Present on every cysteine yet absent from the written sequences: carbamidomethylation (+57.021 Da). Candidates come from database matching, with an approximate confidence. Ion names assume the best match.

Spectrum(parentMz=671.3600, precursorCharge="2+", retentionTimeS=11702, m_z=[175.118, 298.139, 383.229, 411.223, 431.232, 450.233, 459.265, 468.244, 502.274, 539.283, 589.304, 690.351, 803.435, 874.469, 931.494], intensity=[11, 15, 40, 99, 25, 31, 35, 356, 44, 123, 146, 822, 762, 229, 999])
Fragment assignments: 175.12: y1; 298.14: b3; 383.23: a4; 411.22: b4; 431.23: y3; 450.23: b5-H2O; 468.24: b5; 502.27: y4; 539.28: b6; 589.30: y5; 690.35: y6; 803.44: y7; 874.47: y8; 931.49: y9
Match: (-17.03)-QSVLGAITSAQQR 99%
Modifications: cyclisation to pyroglutamate on the N-terminus
Backbone bonds with an ion: 9 of 12
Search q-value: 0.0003

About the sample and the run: The sample analysed here came from Physcomitrium patens. enzyme=trypsin. Mass spectrometer: LTQ Orbitrap Velos.